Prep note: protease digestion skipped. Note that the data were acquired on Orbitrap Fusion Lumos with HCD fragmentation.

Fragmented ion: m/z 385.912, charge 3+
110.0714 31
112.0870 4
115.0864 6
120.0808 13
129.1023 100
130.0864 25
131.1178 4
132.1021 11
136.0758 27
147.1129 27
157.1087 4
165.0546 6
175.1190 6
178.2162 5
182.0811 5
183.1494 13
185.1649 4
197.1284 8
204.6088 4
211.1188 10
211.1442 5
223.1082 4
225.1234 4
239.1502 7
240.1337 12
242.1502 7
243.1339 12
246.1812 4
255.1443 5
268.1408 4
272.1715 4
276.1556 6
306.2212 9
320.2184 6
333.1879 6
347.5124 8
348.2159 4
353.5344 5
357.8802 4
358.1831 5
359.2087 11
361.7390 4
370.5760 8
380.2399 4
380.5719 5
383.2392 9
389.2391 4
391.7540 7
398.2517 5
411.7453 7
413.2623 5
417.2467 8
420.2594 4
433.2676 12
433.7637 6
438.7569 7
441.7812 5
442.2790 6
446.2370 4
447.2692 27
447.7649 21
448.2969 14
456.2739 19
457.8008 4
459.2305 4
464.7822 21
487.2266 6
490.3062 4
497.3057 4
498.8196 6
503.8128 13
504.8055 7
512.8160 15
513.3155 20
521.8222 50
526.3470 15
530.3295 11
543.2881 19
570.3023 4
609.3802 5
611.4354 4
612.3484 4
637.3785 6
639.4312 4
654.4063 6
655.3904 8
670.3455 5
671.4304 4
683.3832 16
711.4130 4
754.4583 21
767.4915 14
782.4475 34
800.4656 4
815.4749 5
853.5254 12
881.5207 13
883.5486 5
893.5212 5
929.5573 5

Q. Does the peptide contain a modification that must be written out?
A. No, none to report.

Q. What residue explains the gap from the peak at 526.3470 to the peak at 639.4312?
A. Gap: 113.0842 | Match: leucine or isoleucine (L/I) | Residue mass: 113.0841

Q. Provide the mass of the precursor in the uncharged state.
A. Subtract 1.00728 from the m/z and multiply the result by 3: 1154.714 Da.

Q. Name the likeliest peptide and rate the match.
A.
1. IQRKIQKEL [0.99]

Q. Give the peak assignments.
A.
- 112.0870: imm R-NH3
- 132.1021: y1
- 225.1234: b2-NH3
- 242.1502: b2
- 243.1339: y2-H2O
- 320.2184: b5^2
- 348.2159: y8^3
- 380.2399: p-NH3^3
- 380.5719: p-NH3^3 13C
- 389.2391: y3
- 398.2517: b3
- 448.2969: b7^2
- 503.8128: b8-H2O^2
- 512.8160: b8^2
- 513.3155: y8-NH3^2
- 521.8222: y8^2
- 526.3470: b4
- 611.4354: a5
- 639.4312: b5
- 767.4915: b6